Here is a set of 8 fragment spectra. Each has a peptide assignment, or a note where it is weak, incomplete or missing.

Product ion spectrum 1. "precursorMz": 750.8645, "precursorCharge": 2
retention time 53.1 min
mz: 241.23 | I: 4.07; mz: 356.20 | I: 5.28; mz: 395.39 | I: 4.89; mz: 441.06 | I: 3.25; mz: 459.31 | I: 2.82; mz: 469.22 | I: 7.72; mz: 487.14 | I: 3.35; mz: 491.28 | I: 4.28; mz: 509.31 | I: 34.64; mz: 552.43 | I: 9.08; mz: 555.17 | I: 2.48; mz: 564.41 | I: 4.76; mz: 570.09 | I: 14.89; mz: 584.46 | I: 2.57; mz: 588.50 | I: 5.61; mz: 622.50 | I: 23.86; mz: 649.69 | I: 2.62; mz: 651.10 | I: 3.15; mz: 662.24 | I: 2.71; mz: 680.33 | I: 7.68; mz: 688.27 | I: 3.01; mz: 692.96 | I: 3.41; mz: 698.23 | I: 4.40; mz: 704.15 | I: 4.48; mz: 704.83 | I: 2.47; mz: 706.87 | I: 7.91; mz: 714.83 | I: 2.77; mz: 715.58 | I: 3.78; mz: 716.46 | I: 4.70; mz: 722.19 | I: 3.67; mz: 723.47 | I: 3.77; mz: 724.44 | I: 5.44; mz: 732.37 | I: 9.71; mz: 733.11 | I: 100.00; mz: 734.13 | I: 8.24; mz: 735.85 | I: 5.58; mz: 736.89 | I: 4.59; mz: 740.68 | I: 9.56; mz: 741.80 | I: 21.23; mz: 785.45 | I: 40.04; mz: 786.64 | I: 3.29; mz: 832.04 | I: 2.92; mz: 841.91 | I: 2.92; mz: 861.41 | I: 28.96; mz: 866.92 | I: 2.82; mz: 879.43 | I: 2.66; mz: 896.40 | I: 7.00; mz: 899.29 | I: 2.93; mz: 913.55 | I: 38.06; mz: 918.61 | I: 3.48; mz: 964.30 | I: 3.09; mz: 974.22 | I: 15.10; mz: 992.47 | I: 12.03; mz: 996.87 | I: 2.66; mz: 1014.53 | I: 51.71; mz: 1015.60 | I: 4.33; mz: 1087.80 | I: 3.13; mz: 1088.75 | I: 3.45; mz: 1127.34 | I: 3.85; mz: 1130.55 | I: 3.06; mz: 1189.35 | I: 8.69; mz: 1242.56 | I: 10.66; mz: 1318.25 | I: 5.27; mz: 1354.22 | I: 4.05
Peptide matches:
- Q[+0.9840]EDLTQYLNTFK, 99%
Backbone bonds with an ion: 8 of 11
Ions assigned:
1014.53: y8
785.45: y6
913.55: y7
509.31: y4
861.41: b7-H2O
622.50: y5
741.80: parent-H2O^2+
992.47: b8
1242.56: y10
469.22: b4-H2O
896.40: y7-NH3
356.20: b3-H2O
395.39: y3
564.41: y9^2+
716.46: b6
1015.60: y8 isotope
491.28: y4-H2O
241.23: b2-H2O
487.14: b4
786.64: y6 isotope
459.31: a4
879.43: b7

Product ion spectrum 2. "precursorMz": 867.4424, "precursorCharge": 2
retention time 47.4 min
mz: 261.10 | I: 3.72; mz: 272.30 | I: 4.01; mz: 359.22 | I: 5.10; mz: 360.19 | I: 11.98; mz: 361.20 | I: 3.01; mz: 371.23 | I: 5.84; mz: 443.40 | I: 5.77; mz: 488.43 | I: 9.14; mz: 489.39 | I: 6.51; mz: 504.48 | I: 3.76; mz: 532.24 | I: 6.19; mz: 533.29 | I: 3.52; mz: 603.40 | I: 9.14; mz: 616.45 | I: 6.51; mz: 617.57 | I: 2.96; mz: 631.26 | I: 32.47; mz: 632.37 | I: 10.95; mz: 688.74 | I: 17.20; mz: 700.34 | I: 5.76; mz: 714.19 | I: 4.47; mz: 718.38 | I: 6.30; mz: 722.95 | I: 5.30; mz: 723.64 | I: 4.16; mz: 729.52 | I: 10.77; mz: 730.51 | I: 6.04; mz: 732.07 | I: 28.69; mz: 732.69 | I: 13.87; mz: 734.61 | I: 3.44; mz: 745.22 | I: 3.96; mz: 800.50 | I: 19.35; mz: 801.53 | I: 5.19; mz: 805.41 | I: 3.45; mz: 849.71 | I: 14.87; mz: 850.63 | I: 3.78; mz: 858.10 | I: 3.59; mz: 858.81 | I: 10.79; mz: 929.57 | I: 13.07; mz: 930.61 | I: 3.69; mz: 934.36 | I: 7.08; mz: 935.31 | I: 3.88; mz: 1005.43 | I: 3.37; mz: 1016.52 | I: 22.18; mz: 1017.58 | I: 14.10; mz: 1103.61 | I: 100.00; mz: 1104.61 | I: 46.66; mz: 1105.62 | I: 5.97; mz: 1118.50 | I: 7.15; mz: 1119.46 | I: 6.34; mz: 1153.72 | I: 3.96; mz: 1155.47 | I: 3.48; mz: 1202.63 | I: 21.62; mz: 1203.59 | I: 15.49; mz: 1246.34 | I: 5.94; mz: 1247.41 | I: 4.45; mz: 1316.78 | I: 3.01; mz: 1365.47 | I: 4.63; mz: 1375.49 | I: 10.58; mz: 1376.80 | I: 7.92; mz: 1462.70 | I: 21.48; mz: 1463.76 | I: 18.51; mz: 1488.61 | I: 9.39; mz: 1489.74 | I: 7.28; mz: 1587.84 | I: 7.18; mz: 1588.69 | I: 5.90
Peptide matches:
- C[+39.9949]KPYVSSEALQELVK, 75%
Ions assigned:
1103.61: y10
1104.61: y10 isotope
631.26: b5
732.07: y13^2+
1016.52: y9
1202.63: y11
1462.70: y13
800.50: y7
1463.76: y13 isotope
1203.59: y11 isotope
1017.58: y9 isotope
929.57: y8
632.37: b5 isotope
729.52: y6
1375.49: b12
1488.61: b13
488.43: y4
603.40: a5
1489.74: b13 isotope
1587.84: b14
1118.50: b10
934.36: b8
616.45: y5
1119.46: b10 isotope
718.38: b6
532.24: b4
730.51: y6 isotope
1588.69: b14 isotope
700.34: b6-H2O
801.53: y7 isotope
359.22: y3
935.31: b8 isotope
930.61: y8 isotope
805.41: b7
1005.43: b9
617.57: y5 isotope

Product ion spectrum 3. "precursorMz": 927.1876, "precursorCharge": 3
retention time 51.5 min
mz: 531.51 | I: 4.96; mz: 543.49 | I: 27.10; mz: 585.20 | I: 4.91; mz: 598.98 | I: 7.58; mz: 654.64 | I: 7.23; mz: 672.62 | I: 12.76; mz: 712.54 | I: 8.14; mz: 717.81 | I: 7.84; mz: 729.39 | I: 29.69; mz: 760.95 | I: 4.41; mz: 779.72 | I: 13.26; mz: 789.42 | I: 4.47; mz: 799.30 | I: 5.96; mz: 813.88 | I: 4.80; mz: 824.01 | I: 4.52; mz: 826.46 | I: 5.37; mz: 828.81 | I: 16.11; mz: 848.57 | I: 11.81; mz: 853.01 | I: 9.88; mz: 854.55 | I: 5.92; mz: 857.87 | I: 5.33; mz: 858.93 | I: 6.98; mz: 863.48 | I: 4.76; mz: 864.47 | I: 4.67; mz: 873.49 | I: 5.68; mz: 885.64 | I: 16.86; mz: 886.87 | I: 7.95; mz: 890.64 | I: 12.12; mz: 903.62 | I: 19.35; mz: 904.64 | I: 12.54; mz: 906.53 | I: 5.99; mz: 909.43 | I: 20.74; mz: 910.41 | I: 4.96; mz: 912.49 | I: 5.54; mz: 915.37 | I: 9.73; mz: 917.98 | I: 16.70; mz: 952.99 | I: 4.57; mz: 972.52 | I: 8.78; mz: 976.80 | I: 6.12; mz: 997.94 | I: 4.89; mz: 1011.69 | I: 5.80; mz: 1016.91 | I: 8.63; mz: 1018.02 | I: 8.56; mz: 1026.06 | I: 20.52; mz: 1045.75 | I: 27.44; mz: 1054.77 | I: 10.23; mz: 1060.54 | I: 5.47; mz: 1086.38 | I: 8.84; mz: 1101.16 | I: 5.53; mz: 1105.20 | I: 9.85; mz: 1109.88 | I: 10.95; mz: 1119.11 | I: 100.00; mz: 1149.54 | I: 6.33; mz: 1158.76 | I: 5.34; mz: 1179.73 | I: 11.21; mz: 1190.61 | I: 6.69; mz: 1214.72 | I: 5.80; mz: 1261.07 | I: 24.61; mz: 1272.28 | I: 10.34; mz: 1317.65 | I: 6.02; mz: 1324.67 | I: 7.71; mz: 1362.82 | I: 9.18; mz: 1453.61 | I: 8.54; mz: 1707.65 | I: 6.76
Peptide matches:
- KEVIVSAGSVQSPGILELSGVGQ[+0.9840]PSVLK, 90%
Backbone bonds with an ion: 8 of 27
Ions assigned:
1119.11: b23^2+
729.39: y7
1045.75: b22-H2O^2+
543.49: y5
1261.07: b26^2+
1026.06: b21^2+
885.64: y9
828.81: y8
672.62: y6
1054.77: b22^2+
972.52: y10
654.64: y6-H2O
976.80: b20^2+
854.55: b9-NH3
1214.72: y12
1158.76: b24-H2O^2+

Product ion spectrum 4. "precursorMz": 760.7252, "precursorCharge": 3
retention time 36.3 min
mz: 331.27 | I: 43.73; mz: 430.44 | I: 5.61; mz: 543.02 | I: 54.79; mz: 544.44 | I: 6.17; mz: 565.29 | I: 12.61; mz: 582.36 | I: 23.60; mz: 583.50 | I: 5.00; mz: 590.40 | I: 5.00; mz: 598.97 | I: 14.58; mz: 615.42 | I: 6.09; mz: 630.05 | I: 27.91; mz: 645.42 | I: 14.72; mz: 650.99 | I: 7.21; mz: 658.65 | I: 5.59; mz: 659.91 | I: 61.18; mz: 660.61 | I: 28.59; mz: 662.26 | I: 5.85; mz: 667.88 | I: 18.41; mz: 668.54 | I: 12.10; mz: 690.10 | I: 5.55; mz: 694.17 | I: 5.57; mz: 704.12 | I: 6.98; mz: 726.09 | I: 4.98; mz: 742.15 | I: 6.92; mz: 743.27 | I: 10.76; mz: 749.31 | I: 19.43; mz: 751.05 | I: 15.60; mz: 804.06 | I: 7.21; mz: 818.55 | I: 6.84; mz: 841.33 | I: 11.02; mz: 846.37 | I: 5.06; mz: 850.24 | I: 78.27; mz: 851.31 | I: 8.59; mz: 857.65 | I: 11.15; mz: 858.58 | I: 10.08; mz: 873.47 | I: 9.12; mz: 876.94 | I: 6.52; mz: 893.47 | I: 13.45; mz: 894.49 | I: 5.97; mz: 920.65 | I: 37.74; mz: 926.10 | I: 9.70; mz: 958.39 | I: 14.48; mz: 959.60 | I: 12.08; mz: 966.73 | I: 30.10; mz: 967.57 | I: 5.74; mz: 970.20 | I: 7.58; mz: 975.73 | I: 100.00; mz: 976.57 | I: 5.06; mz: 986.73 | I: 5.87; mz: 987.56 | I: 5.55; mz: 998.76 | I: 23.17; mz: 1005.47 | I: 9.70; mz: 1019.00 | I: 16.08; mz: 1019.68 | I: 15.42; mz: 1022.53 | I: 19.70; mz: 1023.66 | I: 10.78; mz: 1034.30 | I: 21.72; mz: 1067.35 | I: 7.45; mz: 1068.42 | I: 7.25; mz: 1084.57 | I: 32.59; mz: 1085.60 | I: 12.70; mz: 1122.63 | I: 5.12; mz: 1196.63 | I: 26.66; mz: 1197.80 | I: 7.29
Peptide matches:
- DKPLQPTIEC[+71.0371]PNDLTNVPSK, 90%
Backbone bonds with an ion: 11 of 19
Ions assigned:
975.73: b17^2+
850.24: y15^2+
543.02: y10^2+
331.27: y3
1084.57: y10
966.73: b17-H2O^2+
630.05: y11^2+
1196.63: b10
582.36: b5
1022.53: b9
1019.00: y18^2+
751.05: y13^2+
645.42: y6
598.97: b10^2+
893.47: b8
1085.60: y10 isotope
565.29: b5-NH3
1023.66: b9 isotope
1005.47: b9-NH3
926.10: b16^2+
873.47: y8
1197.80: b10 isotope
818.55: b14^2+
544.44: y5
894.49: b8 isotope
430.44: y4
583.50: b5 isotope

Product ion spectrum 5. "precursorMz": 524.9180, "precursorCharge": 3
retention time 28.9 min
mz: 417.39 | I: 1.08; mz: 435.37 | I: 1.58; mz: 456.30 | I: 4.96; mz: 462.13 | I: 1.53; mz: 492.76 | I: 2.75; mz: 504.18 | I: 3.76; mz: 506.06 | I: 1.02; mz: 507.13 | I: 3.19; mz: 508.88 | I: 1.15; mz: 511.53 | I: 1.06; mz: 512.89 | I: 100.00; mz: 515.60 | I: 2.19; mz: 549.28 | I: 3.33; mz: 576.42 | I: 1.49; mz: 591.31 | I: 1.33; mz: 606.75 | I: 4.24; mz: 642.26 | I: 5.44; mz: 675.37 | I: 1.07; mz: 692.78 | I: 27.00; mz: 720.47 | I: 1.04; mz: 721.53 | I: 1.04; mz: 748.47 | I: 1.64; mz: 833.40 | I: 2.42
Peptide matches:
- STTADLN[+0.9840]GHVSWQR, 95%
Backbone bonds with an ion: 5 of 13
Ions assigned:
692.78: y12^2+
642.26: y11^2+
606.75: y10^2+
549.28: y9^2+
492.76: y8^2+

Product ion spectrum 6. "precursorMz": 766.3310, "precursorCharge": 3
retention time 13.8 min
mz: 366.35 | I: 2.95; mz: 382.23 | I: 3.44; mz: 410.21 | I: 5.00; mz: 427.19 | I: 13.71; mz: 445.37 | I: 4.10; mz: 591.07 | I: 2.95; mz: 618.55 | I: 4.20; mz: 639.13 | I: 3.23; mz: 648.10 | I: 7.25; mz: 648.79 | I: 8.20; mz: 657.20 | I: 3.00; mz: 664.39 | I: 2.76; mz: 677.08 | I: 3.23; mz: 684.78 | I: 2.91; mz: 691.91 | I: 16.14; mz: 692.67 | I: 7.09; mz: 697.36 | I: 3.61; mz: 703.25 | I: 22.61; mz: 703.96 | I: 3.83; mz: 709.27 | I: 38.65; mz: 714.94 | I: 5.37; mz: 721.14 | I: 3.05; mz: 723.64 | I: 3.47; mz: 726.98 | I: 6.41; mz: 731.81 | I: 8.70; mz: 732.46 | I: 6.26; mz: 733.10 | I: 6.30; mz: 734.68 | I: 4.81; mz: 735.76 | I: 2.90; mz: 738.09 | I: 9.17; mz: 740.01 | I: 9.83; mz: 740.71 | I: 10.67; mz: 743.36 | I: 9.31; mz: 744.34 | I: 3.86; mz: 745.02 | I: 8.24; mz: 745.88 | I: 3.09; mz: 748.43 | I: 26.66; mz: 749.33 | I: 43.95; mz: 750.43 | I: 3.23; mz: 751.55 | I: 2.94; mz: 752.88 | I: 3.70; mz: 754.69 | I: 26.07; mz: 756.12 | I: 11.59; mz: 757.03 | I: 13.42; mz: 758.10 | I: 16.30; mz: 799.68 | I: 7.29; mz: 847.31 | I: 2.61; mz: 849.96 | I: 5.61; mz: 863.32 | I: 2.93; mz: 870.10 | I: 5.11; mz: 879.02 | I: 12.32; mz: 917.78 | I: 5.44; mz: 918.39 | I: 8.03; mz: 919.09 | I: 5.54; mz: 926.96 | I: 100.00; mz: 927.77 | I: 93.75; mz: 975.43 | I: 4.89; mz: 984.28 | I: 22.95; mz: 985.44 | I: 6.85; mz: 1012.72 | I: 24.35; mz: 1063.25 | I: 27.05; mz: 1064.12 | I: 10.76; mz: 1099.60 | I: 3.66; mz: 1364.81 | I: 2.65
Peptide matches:
- TATGNPGTSKPGEN[+0.9840]GC[+57.0215]QSSC[+57.0215]GTK, 70%
- TATGNPGTSKPGENGC[+57.0215]Q[+0.9840]SSC[+57.0215]GTK, 20%
Same sequence; the site is what is uncertain.
Ions assigned for the first candidate:
926.96: y18^2+
749.33: y7-H2O
709.27: y21^3+
1063.25: y21^2+
1012.72: y20^2+ or b11
984.28: y9 or y19^2+
691.91: y13^2+
427.19: b5-H2O
757.03: b16-H2O^2+
756.12: y14^2+
648.79: b14-NH3^2+ or b14-H2O^2+
849.96: y16^2+
445.37: b5
1099.60: y10

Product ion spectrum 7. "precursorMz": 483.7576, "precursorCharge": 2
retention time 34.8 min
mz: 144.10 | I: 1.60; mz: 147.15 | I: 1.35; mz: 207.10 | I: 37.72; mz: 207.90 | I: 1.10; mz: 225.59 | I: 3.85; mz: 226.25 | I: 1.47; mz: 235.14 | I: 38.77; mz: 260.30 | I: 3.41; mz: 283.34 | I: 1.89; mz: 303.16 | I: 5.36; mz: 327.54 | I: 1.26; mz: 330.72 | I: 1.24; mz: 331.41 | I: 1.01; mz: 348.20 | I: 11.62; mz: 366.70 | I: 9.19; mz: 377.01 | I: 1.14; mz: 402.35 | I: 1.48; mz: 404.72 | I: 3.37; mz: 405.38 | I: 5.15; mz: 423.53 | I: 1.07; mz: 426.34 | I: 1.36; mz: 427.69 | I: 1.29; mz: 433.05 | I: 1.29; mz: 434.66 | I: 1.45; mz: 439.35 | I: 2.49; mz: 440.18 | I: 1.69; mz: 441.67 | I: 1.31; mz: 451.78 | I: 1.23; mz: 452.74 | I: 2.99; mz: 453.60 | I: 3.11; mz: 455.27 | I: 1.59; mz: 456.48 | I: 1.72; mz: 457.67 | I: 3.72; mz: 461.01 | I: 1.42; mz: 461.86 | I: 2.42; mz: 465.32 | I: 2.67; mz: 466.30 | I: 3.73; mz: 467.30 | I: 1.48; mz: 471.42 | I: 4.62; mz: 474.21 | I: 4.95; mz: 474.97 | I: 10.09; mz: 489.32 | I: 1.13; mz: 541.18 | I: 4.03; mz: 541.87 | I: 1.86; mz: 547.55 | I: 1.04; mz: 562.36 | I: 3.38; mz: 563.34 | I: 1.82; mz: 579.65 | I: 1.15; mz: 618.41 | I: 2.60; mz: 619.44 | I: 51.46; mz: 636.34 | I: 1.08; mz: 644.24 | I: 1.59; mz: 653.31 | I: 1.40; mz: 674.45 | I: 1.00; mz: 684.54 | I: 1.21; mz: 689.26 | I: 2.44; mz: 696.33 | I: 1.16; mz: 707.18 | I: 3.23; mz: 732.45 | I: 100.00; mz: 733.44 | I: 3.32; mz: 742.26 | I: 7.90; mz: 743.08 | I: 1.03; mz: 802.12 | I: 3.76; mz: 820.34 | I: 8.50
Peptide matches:
- SFLGC[+57.0215]AALK, 99%
Backbone bonds with an ion: 5 of 8
Ions assigned:
732.45: y7
619.44: y6
235.14: b2
207.10: a2
348.20: b3
474.97: parent-H2O^2+
366.70: y7^2+
820.34: b8
405.38: b4
260.30: y2
562.36: y5
733.44: y7 isotope
707.18: b7
618.41: b6-H2O
689.26: b7-H2O

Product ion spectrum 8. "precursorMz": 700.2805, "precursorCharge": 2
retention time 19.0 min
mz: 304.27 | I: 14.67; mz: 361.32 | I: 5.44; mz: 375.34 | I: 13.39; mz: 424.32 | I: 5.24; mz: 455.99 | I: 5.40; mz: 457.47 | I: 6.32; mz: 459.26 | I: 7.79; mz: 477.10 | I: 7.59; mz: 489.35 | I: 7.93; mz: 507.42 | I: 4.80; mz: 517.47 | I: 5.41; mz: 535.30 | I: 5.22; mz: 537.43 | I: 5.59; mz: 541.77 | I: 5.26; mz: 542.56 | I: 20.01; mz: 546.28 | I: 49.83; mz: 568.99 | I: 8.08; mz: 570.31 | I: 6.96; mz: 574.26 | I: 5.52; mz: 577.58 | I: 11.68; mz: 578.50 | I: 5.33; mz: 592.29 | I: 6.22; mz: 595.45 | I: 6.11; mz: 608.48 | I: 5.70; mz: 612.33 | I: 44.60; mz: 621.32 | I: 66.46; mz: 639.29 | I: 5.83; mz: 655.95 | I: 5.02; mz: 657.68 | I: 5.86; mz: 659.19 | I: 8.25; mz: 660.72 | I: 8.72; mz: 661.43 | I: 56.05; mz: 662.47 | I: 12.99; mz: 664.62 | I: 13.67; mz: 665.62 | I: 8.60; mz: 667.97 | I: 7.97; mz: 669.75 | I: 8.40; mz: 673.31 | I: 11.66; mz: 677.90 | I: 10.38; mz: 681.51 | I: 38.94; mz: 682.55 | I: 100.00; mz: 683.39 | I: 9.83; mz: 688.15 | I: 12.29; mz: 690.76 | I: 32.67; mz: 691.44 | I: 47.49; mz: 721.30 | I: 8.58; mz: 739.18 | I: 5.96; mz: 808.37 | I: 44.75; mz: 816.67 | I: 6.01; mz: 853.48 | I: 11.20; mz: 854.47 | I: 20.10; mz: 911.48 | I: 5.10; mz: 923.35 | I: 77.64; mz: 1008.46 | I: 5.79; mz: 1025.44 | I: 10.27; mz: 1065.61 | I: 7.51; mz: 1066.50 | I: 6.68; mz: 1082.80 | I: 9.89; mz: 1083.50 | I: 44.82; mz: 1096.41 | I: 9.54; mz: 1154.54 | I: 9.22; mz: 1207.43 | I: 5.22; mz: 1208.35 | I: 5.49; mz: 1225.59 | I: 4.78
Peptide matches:
- ASSAC[+57.0215]N[+0.9840]FDGNAER, 99%
Backbone bonds with an ion: 11 of 12
Ions assigned:
923.35: y8
621.32: y11^2+
661.43: y6
546.28: y5
691.44: parent-H2O^2+
1083.50: y9
808.37: y7
854.47: b8
542.56: y9^2+
304.27: y2
375.34: y3
662.47: y6 isotope
1025.44: b10
1096.41: b11
1154.54: y10
721.30: b7-H2O
568.99: y10-H2O^2+
489.35: y4
459.26: b5-H2O
477.10: b5
1065.61: y9-H2O
592.29: b6
739.18: b7
1008.46: b10-NH3
574.26: b6-H2O
1208.35: b12-NH3
1207.43: b12-H2O
911.48: b9
1225.59: b12

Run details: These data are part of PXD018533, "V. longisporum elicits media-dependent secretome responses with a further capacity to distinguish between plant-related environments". Organism(s): Verticillium longisporum. Supernatant proteins precipitated with TCA/acetone, separated by 12% SDS-PAGE, lanes cut into ten slices, in-gel trypsin digestion; C18 PepMap nano-LC with LTQ Velos Pro MS/MS; Proteome Discoverer Sequest/Mascot search, spectral counting. The sample: strain: Vl43; material: culture supernatant (exoproteome); medium: simulated xylem medium; time: 4 days in test medium after 4 days pre-culture. The sample was digested using trypsin. Mass spectrometer LTQ Orbitrap Velos, fragmentation CID. Fragment masses are of low resolution, good to about 0.5 m/z.